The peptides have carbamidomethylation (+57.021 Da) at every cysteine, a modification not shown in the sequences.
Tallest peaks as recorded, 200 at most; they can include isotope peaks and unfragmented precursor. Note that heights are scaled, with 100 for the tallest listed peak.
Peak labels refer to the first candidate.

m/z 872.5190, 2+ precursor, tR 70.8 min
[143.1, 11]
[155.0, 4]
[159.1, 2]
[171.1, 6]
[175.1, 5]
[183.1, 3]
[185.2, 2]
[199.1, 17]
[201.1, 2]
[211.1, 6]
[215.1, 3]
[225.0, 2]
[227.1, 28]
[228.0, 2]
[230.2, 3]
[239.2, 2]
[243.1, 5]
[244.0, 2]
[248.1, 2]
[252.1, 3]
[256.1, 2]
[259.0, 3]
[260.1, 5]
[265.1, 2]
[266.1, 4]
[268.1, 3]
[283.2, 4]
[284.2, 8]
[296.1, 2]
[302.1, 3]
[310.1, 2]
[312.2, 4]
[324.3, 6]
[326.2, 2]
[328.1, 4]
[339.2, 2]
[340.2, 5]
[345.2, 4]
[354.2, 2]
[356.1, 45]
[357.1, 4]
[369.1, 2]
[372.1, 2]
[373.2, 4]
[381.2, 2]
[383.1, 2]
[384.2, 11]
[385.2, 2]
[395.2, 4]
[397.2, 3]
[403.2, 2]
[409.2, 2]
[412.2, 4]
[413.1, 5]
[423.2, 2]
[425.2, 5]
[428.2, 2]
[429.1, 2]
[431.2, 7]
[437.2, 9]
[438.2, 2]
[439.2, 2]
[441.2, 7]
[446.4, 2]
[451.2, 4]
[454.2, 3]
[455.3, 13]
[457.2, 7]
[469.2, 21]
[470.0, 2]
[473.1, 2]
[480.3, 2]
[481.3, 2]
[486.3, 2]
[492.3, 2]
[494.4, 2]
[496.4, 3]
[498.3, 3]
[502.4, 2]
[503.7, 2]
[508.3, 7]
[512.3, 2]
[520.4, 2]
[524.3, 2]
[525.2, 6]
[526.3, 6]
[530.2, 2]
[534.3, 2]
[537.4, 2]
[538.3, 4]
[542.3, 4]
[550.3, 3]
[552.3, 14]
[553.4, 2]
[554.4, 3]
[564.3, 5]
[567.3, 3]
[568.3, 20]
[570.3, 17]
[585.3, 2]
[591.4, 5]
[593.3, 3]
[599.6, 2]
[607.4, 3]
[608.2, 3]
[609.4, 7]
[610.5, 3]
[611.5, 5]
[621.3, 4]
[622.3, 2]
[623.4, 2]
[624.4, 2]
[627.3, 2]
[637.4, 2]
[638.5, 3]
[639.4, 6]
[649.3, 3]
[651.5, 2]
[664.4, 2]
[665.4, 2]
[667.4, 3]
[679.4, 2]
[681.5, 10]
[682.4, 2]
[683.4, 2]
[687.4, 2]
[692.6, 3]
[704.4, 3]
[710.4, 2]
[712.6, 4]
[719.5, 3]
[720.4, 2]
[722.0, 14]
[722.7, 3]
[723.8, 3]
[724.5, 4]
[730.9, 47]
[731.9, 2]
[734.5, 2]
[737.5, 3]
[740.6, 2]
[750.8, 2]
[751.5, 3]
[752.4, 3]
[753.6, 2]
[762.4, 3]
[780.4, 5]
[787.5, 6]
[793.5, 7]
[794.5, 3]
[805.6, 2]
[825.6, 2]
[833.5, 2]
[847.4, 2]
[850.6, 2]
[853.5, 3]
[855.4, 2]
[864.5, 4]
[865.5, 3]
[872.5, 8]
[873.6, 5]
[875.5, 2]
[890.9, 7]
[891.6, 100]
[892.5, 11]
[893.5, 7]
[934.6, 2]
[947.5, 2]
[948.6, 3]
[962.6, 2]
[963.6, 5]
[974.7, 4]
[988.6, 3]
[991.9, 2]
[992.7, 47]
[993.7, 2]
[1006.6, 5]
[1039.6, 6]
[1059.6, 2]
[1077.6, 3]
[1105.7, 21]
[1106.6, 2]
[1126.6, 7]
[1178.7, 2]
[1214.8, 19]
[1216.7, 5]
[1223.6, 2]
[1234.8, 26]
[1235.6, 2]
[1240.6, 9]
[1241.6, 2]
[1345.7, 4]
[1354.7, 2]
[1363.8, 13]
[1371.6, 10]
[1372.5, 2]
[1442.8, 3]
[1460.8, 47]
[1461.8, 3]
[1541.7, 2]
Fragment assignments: y1+ +K[Label:13C(6)15N(2)] (155.0), y2+ +Q (283.2), y3+ +T (384.2), y4+ +A (455.3), y5+ +L (568.3), y6+ +I (681.5), y7+ +L (794.5), y8+ +P (891.6), y9+ +T (992.7), y10+ +L (1105.7), y11+ +E (1234.8), y12+ +E (1363.8), y13+ +P (1460.8), y13++ (730.9), b2+ +GL (171.1), b3+ +L (284.2), b4+ +P (381.2), b7+ +EEL (752.4), b8+ +T (853.5), y4-H2O+ (437.2), y5-H2O+ (550.3), y9-H2O+ (974.7), y12-H2O+ (1345.7), y13-H2O+ (1442.8), y13-H2O++ (722.0), b5-H2O+ (492.3), b6-H2O+ (621.3), a2+ (143.1), y3+ iso1 (385.2), y6+ iso1 (682.4), y8+ iso1 (892.5), y9+ iso1 (993.7), y10+ iso1 (1106.6), y11+ iso1 (1235.6)
Candidate: GLLPEELTPLILATQK[Label:13C(6)15N(2)] (99%)
Mods: a heavy SILAC label on K16
Error: -2.2 ppm
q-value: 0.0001
Residues the ladder does not order: G1-L2

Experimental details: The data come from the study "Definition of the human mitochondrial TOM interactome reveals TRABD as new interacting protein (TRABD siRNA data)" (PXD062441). Sample origin: Homo sapiens. The sample: strain: HEK293 Flp-In T-REx; material: whole cell lysate; medium: SILAC DMEM high glucose with 10% dialyzed FBS; time: 72 h after siRNA transfection; silac mix: TRABD siRNA versus non-targeting siRNA. The protease here was trypsin. MS/MS on Orbitrap Ascend, fragmentation by HCD. MS2 resolution: low (0.5 m/z tolerance).